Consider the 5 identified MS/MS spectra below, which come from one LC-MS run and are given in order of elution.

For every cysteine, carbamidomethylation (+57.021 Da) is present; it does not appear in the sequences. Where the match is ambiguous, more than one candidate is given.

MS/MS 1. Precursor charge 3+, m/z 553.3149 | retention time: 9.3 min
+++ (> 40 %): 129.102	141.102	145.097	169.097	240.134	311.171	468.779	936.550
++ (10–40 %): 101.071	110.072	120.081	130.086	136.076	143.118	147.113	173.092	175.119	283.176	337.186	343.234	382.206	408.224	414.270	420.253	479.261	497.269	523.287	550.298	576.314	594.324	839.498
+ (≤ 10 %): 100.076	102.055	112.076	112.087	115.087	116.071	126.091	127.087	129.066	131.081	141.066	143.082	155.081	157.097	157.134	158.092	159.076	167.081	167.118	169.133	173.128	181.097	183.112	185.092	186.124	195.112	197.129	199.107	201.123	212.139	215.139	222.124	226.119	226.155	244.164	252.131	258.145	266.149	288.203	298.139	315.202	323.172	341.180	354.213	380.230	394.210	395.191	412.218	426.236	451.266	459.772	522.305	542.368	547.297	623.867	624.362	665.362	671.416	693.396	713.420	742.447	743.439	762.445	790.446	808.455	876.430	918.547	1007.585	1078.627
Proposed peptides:
1) TAPAAPAAAPPAEKAPVK (99%)
Elemental formula: C75H124N20O22
Calculated monoisotopic mass: 1656.9199 Da
Bond coverage: 12 of 17
Protein: Histone H1.2 (H1-2, P16403)
Observed mass: 1656.923 Da
Order not shown by the fragments: T1-A2, P3-A4, P6-A7, A12-E13, P16-V17
Peak identities:
immonium E: 102.055
y1-H2O: 129.102
y1-NH3: 130.086
a2: 145.097
y1: 147.113
b2-H2O: 155.081
b2: 173.092
int. APA: 240.134
b3-H2O: 252.131
int. APP: 266.149
int. PAE: 298.139
int. APAA: 311.171
b4-H2O: 323.172
int. PAAP: 337.186
b4: 341.180
y3: 343.234
b5-H2O: 394.210
int. PPAE: 395.191
int. PAAPA: 408.224
b5: 412.218
y4: 414.270
y8 2+: 420.253
int. PAEK: 426.236
y9-H2O 2+: 459.772
y9 2+: 468.779
int. PAAPAA: 479.261
int. PAEKA: 497.269
int. PPAEK: 523.287
y5: 542.368
int. PPAEKA: 594.324
y13 2+: 623.867
y7: 742.447
y8: 839.498
y9-H2O: 918.547
y9: 936.550
y10: 1007.585
y11: 1078.627

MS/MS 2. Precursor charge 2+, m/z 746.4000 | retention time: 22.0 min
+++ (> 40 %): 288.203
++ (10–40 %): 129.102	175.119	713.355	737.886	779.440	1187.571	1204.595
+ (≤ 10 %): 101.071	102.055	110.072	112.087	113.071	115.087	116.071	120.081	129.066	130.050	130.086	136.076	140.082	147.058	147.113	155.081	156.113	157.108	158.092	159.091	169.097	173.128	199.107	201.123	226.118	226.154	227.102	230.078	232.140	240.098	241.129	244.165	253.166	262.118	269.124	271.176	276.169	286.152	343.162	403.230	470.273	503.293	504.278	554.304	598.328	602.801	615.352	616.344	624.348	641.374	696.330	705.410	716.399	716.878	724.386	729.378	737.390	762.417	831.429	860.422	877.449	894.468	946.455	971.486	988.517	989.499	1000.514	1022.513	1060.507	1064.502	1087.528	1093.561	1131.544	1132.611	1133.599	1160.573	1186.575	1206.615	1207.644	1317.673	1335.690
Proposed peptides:
1) REIAQDFKTDLR (99%)
Elemental formula: C64H106N20O21
Calculated monoisotopic mass: 1490.7841 Da
Bond coverage: 11 of 11
Observed mass: 1490.785 Da
Order not shown by the fragments: none
Peak identities:
immonium Q: 101.071
immonium E: 102.055
immonium R-NH3: 112.087
immonium F: 120.081
y1-H2O: 157.108
y1-NH3: 158.092
y1: 175.119
b2-NH3: 269.124
y2-NH3: 271.176
int. FK: 276.169
b2: 286.152
y2: 288.203
y3: 403.230
b4: 470.273
y4: 504.278
b5: 598.328
b10 2+: 602.801
b6-NH3: 696.330
b6: 713.355
precursor-H2O 2+: 737.390
precursor-NH3 2+: 737.886
y6-NH3: 762.417
y6: 779.440
b7: 860.422
y7: 894.468
b8-NH3: 971.486
b8: 988.517
y9: 1093.561
b10-H2O: 1186.575
b10-NH3: 1187.571
b10: 1204.595
b11: 1317.673
y11: 1335.690

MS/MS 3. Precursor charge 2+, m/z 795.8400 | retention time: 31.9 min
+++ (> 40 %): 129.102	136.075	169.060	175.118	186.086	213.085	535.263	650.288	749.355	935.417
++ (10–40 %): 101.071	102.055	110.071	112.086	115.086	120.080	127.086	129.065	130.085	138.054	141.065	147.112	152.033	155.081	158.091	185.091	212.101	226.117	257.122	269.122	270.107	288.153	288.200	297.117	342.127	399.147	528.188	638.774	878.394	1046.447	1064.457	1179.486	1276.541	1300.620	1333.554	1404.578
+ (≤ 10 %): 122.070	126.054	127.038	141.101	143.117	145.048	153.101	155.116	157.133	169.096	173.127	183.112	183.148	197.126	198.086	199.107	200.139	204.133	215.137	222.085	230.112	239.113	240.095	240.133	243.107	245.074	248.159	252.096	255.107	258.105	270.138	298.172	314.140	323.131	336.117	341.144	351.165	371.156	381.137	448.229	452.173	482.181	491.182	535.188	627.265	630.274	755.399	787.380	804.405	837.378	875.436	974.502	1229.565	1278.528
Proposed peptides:
1) GQAGPDEGEVDSCLR as its M+1 isotope (90%)
Elemental formula: C62H100N20O27S
Calculated monoisotopic mass: 1588.6787 Da
Bond coverage: 13 of 14
Protein: Actin-related protein 2/3 complex subunit 5 (ARPC5, O15511)
Observed mass: 1589.665 Da (M+1 peak)
Order not shown by the fragments: G1-Q2
Peak identities:
immonium Q: 101.071
immonium E: 102.055
immonium R-NH3: 112.086
int. GP-CO: 127.086
int. AG: 129.065
int. GP: 155.081
a2: 158.091
b2-NH3: 169.060
y1: 175.118
int. PD-CO: 185.091
b2: 186.086
int. PD: 213.085
int. AGP: 226.117
b3-H2O: 239.113
b3-NH3: 240.095
int. DE: 245.074
b3: 257.122
int. GPD: 270.107
y2: 288.200
b4-NH3: 297.117
b4: 314.140
int. AGPD: 341.144
int. PDE: 342.127
int. GPDE: 399.147
y3: 448.229
int. PDEGE: 528.188
y4: 535.263
y11 2+: 638.774
y5: 650.288
y6: 749.355
y7: 878.394
y8: 935.417
y9-H2O: 1046.447
y9: 1064.457
y10: 1179.486
y11: 1276.541
y12: 1333.554
y13: 1404.578

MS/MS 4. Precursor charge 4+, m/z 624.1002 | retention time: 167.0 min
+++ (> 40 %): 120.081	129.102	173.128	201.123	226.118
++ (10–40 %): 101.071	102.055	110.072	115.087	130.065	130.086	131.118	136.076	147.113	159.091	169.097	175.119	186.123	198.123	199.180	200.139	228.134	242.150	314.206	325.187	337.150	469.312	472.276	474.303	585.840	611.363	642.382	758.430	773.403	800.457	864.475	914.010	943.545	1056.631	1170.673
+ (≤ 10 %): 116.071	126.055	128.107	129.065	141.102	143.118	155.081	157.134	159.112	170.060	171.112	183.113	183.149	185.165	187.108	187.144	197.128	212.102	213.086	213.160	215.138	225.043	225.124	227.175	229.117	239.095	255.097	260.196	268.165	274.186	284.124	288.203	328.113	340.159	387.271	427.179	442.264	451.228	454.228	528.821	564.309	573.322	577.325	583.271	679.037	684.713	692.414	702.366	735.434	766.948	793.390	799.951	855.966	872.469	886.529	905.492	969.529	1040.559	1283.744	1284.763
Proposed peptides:
1) SLLQPQVEESVLNLGKFHSIVR (99%)
Elemental formula: C112H185N31O33
Calculated monoisotopic mass: 2492.3751 Da
Bond coverage: 18 of 21
Protein: Nucleolar protein 56 (NOP56, O00567)
Observed mass: 2492.372 Da
Order not shown by the fragments: S1-L2, P5-Q6, S10-V11
Peak identities:
immonium Q: 101.071
immonium E: 102.055
immonium H: 110.072
immonium F: 120.081
int. LG-CO: 143.118
int. SV-CO: 159.112
int. SV-H2O: 169.097
int. LG: 171.112
a2: 173.128
y1: 175.119
b2-H2O: 183.113
int. VL-CO: 185.165
int. GK: 186.123
int. SV: 187.108
int. QP-CO: 198.123
int. LL-CO: 199.180
int. QV-CO: 200.139
b2: 201.123
int. VL: 213.160
int. QP: 226.118
int. LL: 227.175
int. QV: 228.134
int. VE: 229.117
int. LQ: 242.150
y2: 274.186
b3: 314.206
int. PQV: 325.187
y3: 387.271
b4: 442.264
int. PQVE: 454.228
y8 2+: 472.276
y4: 474.303
y9 2+: 528.821
y10-NH3 2+: 577.325
int. PQVEE: 583.271
y10 2+: 585.840
y5: 611.363
y11 2+: 642.382
y18 3+: 684.713
y13 2+: 735.434
y6: 758.430
y14 2+: 799.951
y14 2+ isotope: 800.457
y15-NH3 2+: 855.966
y15 2+: 864.475
y7: 886.529
y16-NH3 2+: 905.492
y16 2+: 914.010
y8: 943.545
y17-NH3 2+: 969.529
y9: 1056.631
y10: 1170.673

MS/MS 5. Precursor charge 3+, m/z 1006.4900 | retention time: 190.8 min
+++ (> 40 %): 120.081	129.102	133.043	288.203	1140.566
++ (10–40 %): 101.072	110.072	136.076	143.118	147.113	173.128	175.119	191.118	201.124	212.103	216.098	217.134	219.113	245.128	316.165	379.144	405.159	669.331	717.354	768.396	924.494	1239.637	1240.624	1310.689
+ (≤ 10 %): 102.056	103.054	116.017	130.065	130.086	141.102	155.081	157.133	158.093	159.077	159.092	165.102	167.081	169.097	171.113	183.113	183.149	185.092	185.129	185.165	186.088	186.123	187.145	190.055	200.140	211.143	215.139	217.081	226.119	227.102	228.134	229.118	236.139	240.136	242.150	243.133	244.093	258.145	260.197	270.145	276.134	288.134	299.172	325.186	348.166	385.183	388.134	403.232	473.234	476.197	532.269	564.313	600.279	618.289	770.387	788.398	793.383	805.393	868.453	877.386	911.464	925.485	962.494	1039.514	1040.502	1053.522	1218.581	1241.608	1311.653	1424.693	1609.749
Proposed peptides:
1) AFCPFASSQVALENANAVSEGVVHEDLR (99%)
Elemental formula: C130H201N37O44S
Calculated monoisotopic mass: 3016.4349 Da
Bond coverage: 16 of 27
Protein: Nucleolar protein 56 (NOP56, O00567)
Observed mass: 3016.448 Da
Order not shown by the fragments: A1-F2, F5-E13, N14-A15, G21-V22
Peak identities:
immonium Q: 101.072
immonium E: 102.056
immonium H: 110.072
immonium F: 120.081
immonium C(cam): 133.043
y1-NH3: 158.093
y1: 175.119
a2: 191.118
b2: 219.113
int. AVS-H2O: 240.136
int. AVS: 258.145
y2: 288.203
int. QVA: 299.172
int. PFA: 316.165
b3: 379.144
y3: 403.232
int. FCP: 405.159
b4: 476.197
y4: 532.269
int. PFASSQ: 618.289
y5: 669.331
y6: 768.396
y15 2+: 805.393
y8: 924.494
y9: 1053.522
y10: 1140.566
y11: 1239.637
y12: 1310.689
y25-NH3 2+: 1311.653
y13: 1424.693

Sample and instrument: The sample was sourced from Homo sapiens. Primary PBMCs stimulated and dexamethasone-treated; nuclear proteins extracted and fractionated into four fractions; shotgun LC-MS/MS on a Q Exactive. Conditions of this sample: material: peripheral blood mononuclear cells; treatment: inflammatory stimulation plus dexamethasone; extract: nuclear proteins; method: Q Exactive LC-MS/MS. Note that fragmentation was by HCD.